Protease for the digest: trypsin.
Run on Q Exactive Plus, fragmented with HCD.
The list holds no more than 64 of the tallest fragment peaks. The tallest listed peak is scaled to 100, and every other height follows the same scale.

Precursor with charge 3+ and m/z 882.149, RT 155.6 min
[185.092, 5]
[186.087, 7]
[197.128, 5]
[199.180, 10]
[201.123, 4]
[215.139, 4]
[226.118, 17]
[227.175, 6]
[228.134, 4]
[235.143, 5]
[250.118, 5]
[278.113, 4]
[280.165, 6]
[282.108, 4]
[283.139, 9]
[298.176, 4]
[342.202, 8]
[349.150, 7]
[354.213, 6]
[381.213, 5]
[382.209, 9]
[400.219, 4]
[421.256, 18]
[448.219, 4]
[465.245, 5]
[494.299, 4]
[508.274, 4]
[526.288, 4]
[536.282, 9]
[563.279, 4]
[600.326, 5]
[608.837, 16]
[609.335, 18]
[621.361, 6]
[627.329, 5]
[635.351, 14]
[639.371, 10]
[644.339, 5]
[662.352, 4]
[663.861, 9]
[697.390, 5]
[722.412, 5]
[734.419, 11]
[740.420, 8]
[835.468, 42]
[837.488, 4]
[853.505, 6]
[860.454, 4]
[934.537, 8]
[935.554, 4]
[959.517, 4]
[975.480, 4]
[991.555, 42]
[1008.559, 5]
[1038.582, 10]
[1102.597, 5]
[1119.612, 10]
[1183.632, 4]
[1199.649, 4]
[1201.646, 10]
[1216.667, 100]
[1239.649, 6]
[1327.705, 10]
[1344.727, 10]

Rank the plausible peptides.
1. LLDPSITLGQYVQPQGVTVVDFVR | 99%

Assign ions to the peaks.
185.092 → internal PS
186.087 → internal GQ
197.128 → internal IT-H2O
199.180 → a2
201.123 → internal SI
215.139 → internal IT
226.118 → internal QP
227.175 → b2
228.134 → internal VQ
280.165 → internal PSI-H2O
283.139 → internal PQG
298.176 → internal PSI
342.202 → b3
349.150 → internal GQY
382.209 → internal PQGV
400.219 → internal TLGQ
421.256 → y3
448.219 → internal GQYV
508.274 → b5-H2O
526.288 → b5
536.282 → y4
600.326 → y11-NH3^2
608.837 → y11^2
609.335 → y11^2 13C
621.361 → b6-H2O
635.351 → y5
639.371 → b6
663.861 → y12-H2O^2
734.419 → y6
740.420 → b7
835.468 → y7
853.505 → b8
934.537 → y8
991.555 → y9
1038.582 → b10
1102.597 → y10-NH3
1119.612 → y10
1183.632 → b11-H2O
1199.649 → y11-NH3
1201.646 → b11
1216.667 → y11
1327.705 → y12-NH3
1344.727 → y12

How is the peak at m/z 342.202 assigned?
The signal at m/z 342.202 is annotated b3: the first 3 residues (LLD), charge 1+.